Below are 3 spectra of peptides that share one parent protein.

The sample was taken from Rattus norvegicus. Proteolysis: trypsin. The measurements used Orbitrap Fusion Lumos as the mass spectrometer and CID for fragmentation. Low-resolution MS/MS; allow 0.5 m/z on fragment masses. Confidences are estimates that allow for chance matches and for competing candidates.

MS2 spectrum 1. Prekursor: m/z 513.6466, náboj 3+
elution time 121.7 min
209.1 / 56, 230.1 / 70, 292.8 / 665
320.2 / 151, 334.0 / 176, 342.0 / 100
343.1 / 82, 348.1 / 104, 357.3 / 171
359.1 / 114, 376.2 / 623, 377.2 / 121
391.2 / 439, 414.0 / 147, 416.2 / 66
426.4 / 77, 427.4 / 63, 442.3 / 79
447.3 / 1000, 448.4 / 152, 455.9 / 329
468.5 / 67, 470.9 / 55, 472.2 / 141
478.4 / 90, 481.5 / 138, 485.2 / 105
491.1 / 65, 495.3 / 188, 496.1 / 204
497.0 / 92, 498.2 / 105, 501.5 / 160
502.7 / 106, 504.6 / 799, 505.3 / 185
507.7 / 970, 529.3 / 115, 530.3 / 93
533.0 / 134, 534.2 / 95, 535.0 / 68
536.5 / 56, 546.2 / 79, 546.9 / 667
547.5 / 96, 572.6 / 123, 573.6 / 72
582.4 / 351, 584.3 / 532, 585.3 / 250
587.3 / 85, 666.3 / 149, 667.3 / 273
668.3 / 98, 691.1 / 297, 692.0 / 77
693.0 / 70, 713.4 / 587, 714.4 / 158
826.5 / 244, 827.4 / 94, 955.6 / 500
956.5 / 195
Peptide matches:
1. [TMT6plex]-LEIQLEHAK[TMT6plex] | 99%
Annotation: 376.2 is y1, 447.3 is y2, 584.3 is y3, 292.8 is y3++, 472.2 is b2, 955.6 is b6, 478.4 is b6++, 546.9 is b7++, 582.4 is b8++, 348.1 is b4-H2O++ or y4-H2O++, 357.3 is y4++ or b4++, 414.0 is y5++ or b5++, 713.4 is y4 or b4, 826.5 is y5 or b5, 507.7 is precursor-H2O+++, 377.2 is y1 isotope, 448.4 is y2 isotope, 956.5 is b6 isotope

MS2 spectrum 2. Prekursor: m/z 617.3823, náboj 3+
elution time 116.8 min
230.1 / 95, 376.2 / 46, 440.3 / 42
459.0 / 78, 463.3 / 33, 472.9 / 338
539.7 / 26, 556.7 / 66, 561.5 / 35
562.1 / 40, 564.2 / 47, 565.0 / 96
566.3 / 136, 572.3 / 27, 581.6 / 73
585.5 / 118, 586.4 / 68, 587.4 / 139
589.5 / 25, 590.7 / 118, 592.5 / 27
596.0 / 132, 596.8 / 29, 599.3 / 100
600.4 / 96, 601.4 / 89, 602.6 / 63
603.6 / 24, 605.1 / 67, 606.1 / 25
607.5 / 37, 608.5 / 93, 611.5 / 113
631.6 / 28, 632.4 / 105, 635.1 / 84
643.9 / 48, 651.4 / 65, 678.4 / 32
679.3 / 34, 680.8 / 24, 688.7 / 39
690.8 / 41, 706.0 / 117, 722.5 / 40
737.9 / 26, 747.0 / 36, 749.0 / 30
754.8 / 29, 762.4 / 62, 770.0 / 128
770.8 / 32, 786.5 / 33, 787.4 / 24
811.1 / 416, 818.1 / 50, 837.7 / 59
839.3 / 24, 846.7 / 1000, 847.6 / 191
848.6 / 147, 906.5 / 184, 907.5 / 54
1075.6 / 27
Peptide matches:
1. [TMT6plex]-PLFK[TMT6plex]PSASTSK[TMT6plex] | 99%
Annotation: 376.2 is y1, 463.3 is y2, 564.2 is y3, 651.4 is y4, 722.5 is y5, 906.5 is y7, 632.4 is y8++, 706.0 is y9++, 440.3 is b2, 587.4 is b3, 472.9 is b4++, 565.0 is b6++, 643.9 is b8++, 635.1 is b8-H2O++, 611.5 is precursor-H2O+++, 907.5 is y7 isotope

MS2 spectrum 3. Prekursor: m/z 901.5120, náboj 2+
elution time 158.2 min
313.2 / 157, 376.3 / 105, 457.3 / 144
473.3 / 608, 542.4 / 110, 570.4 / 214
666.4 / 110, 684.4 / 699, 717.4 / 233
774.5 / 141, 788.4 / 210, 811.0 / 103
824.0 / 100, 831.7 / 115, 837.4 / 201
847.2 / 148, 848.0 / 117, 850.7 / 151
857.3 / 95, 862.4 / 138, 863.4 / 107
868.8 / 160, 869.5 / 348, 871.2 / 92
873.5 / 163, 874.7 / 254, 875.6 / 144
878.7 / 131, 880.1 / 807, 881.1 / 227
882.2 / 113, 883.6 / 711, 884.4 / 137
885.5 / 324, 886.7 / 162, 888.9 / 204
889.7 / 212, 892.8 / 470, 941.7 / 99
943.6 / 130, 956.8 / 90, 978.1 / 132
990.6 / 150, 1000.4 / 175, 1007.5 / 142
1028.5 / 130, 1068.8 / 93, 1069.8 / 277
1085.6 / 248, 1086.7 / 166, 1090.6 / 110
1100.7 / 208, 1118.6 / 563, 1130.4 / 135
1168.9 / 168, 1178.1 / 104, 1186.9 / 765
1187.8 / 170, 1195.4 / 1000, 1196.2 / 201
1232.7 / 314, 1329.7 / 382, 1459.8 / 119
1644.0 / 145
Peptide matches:
1. [TMT6plex]-LNIFGESQPNPK[TMT6plex] | 99%
Annotation: 376.3 is y1, 473.3 is y2, 684.4 is y4, 1028.5 is y7, 1085.6 is y8, 1232.7 is y9, 1459.8 is y11, 457.3 is b2, 570.4 is b3, 717.4 is b4, 774.5 is b5, 990.6 is b7, 1118.6 is b8, 1329.7 is b10, 666.4 is y4-H2O, 885.5 is b6-H2O, 542.4 is a3, 1090.6 is a8, 892.8 is precursor-H2O++, 886.7 is b6-H2O isotope, 1086.7 is y8 isotope

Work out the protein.
Electrogenic aspartate/glutamate antiporter SLC25A13, mitochondrial (Slc25a13, F1LZW6).

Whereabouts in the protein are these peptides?
LNIFGESQPNPK (45-56), LEIQLEHAK (156-164), PLFKPSASTSK (660-670).

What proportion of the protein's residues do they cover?
Coverage 5% (32/676 residues).